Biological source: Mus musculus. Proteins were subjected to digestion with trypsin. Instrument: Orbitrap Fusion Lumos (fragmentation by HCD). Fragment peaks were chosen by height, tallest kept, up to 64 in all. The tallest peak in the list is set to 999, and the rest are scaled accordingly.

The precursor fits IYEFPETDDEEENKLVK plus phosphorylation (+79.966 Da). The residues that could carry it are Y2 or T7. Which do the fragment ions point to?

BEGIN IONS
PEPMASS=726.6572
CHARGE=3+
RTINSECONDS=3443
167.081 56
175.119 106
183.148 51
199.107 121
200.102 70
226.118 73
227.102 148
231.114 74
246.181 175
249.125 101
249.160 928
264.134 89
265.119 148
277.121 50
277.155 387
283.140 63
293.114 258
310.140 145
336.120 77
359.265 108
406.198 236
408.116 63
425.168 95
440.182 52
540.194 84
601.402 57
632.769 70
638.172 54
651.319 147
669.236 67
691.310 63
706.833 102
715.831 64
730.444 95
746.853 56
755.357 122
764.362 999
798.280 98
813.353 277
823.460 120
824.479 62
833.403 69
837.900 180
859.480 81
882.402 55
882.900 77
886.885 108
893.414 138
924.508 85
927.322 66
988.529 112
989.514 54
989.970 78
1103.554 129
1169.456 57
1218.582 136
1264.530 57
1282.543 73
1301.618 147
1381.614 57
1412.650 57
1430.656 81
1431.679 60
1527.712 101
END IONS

The site is T7, and the peptide is written IYEFPET[Phospho]DDEEENKLVK. What is seen for b2 at 277.155, b3 at 406.198 and y13(2+) at 813.353 fits T7 and does not fit Y2.

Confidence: 99%
Assignments: internal PE-CO at 199.107, internal PE at 227.102, y2 at 246.181, a2 at 249.160, internal YE-CO at 265.119, b2 at 277.155, internal YE at 293.114, y3 at 359.265, b3 at 406.198, internal PET[Phospho] at 408.116, internal YEF at 440.182, y5 at 601.402, internal PET[Phospho]DD at 638.172, y11-H3PO4(2+) at 651.319, y12-H3PO4(2+) at 715.831, y6 at 730.444, y13-H3PO4(2+) at 764.362, y13(2+) at 813.353, y14-H3PO4(2+) at 837.900, y7 at 859.480, y14(2+) at 886.885, y8 at 988.529, y9 at 1103.554, y10 at 1218.582, y11-H3PO4 at 1301.618, y12-H3PO4 at 1430.656, y13-H3PO4 at 1527.712